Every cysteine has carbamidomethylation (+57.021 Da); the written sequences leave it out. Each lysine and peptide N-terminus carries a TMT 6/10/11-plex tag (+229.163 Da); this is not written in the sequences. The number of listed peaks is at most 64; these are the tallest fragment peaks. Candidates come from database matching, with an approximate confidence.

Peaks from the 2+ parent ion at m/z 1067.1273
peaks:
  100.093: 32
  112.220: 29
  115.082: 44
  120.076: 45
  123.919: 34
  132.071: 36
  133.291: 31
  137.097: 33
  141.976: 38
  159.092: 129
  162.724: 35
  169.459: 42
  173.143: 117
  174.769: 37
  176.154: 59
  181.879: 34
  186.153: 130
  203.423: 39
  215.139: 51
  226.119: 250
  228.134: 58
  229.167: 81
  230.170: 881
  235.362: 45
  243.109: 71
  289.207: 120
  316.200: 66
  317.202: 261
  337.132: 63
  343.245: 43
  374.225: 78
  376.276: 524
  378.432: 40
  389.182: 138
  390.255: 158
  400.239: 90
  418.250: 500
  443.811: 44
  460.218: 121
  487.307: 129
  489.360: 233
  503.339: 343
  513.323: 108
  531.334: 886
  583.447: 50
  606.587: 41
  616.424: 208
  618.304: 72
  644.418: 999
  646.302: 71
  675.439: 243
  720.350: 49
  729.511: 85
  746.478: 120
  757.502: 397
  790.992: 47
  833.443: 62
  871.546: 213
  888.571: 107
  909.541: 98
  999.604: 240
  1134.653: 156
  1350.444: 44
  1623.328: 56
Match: STLLINQPQYAWLK, 0.99
PTMs: only the fixed ones | Elemental formula: C95[13C]8H163N21[15N]2O25 | Calculated monoisotopic mass: 2132.2400 Da | Precursor error: +0.0 ppm | Intensity explained: 80% | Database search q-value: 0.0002 | Protein match: Alpha-aminoadipic semialdehyde dehydrogenase (ALDH7A1, P49419) | Protein's organism: Homo sapiens | Neutral mass: 2132.240 Da
Identified fragments: y1 (376.276), y2 (489.360), y3 (675.439), y4 (746.478), y5 (909.541), y7 (1134.653), b1 (317.202), b2 (418.250), b3 (531.334), b4 (644.418), b5 (757.502), b6 (871.546), b7 (999.604), b2-18 (400.239), b3-18 (513.323), a1 (289.207), a2 (390.255), a3 (503.339), a4 (616.424), a5 (729.511), TL internal (215.139), QP internal (226.119), IN internal (228.134), NQ internal (243.109), PQY internal (389.182), PQYA internal (460.218), PQYAW internal (646.302), W immonium (159.092), whole tag (230.170)

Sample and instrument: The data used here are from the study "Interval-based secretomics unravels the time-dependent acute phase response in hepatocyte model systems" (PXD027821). Organism: Homo sapiens. Experimental condition: material: secretome (cell culture supernatant). The proteins were cleaved with trypsin. Instrument: Q Exactive.